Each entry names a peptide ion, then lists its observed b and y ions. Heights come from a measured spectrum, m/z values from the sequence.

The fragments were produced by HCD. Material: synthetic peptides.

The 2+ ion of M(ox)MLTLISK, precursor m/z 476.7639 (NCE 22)
147.113 = 9 = y1
234.145 = 24 = y2
279.083 = 48 = b2
347.229 = 9 = y3
392.167 = 18 = b3
460.313 = 9 = y4
493.215 = 3 = b4
561.361 = 36 = y5
606.299 = 6 = b5
674.445 = 100 = y6
719.383 = 6 = b6
805.485 = 6 = y7

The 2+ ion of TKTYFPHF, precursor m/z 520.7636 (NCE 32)
166.086 = 11 = y1
230.150 = 40 = b2
303.145 = 44 = y2
331.198 = 7 = b3
400.198 = 100 = y3
438.224 = 5 = b7^2+
470.240 = 7 = y7^2+
547.266 = 14 = y4
641.329 = 3 = b5
710.330 = 12 = y5
738.382 = 4 = b6
811.377 = 44 = y6

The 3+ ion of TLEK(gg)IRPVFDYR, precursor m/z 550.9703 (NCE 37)
175.119 = 7 = y1
215.139 = 10 = b2
338.182 = 100 = y2
453.209 = 1 = y3
476.754 = 3 = y7^2+
533.296 = 5 = y8^2+
600.278 = 2 = y4
654.365 = 8 = y9^2+
718.886 = 31 = y10^2+
775.428 = 5 = y11^2+
796.399 = 9 = y6

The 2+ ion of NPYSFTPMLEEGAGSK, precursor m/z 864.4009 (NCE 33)
147.113 = 7 = y1
212.103 = 18 = b2
234.145 = 4 = y2
291.166 = 9 = y3
362.203 = 6 = y4
375.166 = 35 = b3
419.225 = 27 = y5
462.198 = 12 = b4
509.747 = 7 = y10^2+
548.267 = 23 = y6
560.271 = 2 = y11^2+
609.267 = 2 = b5
677.310 = 17 = y7
710.314 = 6 = b6
790.394 = 13 = y8
807.367 = 3 = b7
921.435 = 7 = y9
1018.487 = 100 = y10
1119.535 = 34 = y11
1266.604 = 18 = y12
1353.635 = 31 = y13
1516.699 = 7 = y14

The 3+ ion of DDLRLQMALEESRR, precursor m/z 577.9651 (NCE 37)
175.119 = 100 = y1
209.630 = 57 = y3^2+
231.061 = 13 = b2
274.151 = 39 = y4^2+
338.672 = 13 = y5^2+
371.198 = 13 = b6^2+
395.214 = 13 = y6^2+
418.252 = 9 = y3
430.733 = 13 = y7^2+
496.253 = 17 = y8^2+
500.246 = 13 = b4
547.295 = 17 = y4
560.282 = 22 = y9^2+
613.330 = 13 = b5
616.824 = 74 = y10^2+
676.337 = 17 = y5
741.389 = 39 = b6
779.388 = 4 = b13^2+
789.421 = 13 = y6
860.458 = 4 = y7
872.429 = 22 = b7
943.467 = 26 = b8

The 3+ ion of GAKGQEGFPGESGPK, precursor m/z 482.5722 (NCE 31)
129.066 = 2 = b2
147.113 = 3 = y1
244.166 = 3 = y2
286.145 = 3 = b6^2+
301.187 = 3 = y3
314.182 = 1 = b4
314.656 = 3 = b7^2+
336.172 = 79 = y7^2+
388.219 = 7 = y4
442.241 = 5 = b5
517.262 = 5 = y5
571.283 = 5 = b6
574.283 = 24 = y6
628.305 = 26 = b7
671.336 = 100 = y7
775.373 = 10 = b8
818.404 = 3 = y8

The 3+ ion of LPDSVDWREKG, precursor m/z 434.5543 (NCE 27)
204.134 = 15 = y2
211.144 = 15 = b2
326.171 = 12 = b3
338.182 = 100 = y5^2+
413.203 = 14 = b4
445.230 = 12 = y7^2+
488.746 = 26 = y8^2+
546.259 = 62 = y9^2+
627.298 = 22 = b6
675.357 = 20 = y5
790.384 = 23 = y6
889.453 = 6 = y7
976.485 = 7 = y8

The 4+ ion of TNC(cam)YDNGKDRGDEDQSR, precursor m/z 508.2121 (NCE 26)
216.098 = 12 = b2
376.129 = 2 = b3
390.210 = 3 = y3
421.529 = 1 = y11^3+
459.543 = 10 = y12^3+
481.718 = 2 = y8^2+
497.885 = 12 = y13^3+
505.237 = 1 = y4
539.231 = 3 = y9^2+
552.240 = 25 = y14^3+
603.279 = 1 = y10^2+
605.583 = 100 = y15^3+
631.790 = 3 = y11^2+
634.279 = 2 = y5
643.598 = 31 = y16^3+
688.811 = 4 = y12^2+
746.325 = 7 = y13^2+
827.856 = 4 = y14^2+

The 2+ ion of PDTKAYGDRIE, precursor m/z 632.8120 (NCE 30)
148.060 = 43 = y1
213.087 = 28 = b2
261.145 = 4 = y2
314.135 = 24 = b3
417.246 = 13 = y3
442.230 = 17 = b4
476.248 = 12 = y8^2+
502.743 = 10 = b9^2+
513.267 = 16 = b5
526.772 = 59 = y9^2+
559.285 = 12 = b10^2+
589.294 = 36 = y5
676.330 = 7 = b6
752.357 = 66 = y6
823.394 = 100 = y7
951.489 = 19 = y8
1052.537 = 17 = y9
1167.564 = 4 = y10

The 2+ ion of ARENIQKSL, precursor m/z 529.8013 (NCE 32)
132.102 = 4 = y1
219.134 = 14 = y2
228.146 = 2 = b2
292.661 = 5 = b5^2+
347.229 = 17 = y3
357.188 = 5 = b3
420.738 = 4 = b7^2+
464.254 = 46 = b8^2+
471.231 = 34 = b4
475.287 = 2 = y4
584.315 = 47 = b5
712.374 = 100 = b6
840.469 = 27 = b7

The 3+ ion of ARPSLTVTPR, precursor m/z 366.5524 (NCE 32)
136.589 = 4 = y2^2+
175.119 = 59 = y1
187.113 = 3 = y3^2+
228.146 = 32 = b2
263.161 = 2 = b5^2+
272.172 = 78 = y2
313.685 = 5 = b6^2+
325.198 = 1 = b3
373.219 = 100 = y3
412.230 = 81 = b4
472.288 = 79 = y4
513.806 = 2 = y9^2+
525.314 = 69 = b5
573.336 = 48 = y5
626.362 = 27 = b6
725.430 = 3 = b7

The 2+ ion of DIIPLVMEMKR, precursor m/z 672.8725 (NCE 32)
175.119 = 6 = y1
229.118 = 50 = b2
303.214 = 1 = y2
342.202 = 4 = b3
397.207 = 3 = y6^2+
434.254 = 4 = y3
439.255 = 2 = b4
453.749 = 3 = y7^2+
502.275 = 76 = y8^2+
558.817 = 9 = y9^2+
563.297 = 5 = y4
694.337 = 20 = y5
793.406 = 29 = y6
906.490 = 11 = y7
1003.543 = 100 = y8
1116.627 = 4 = y9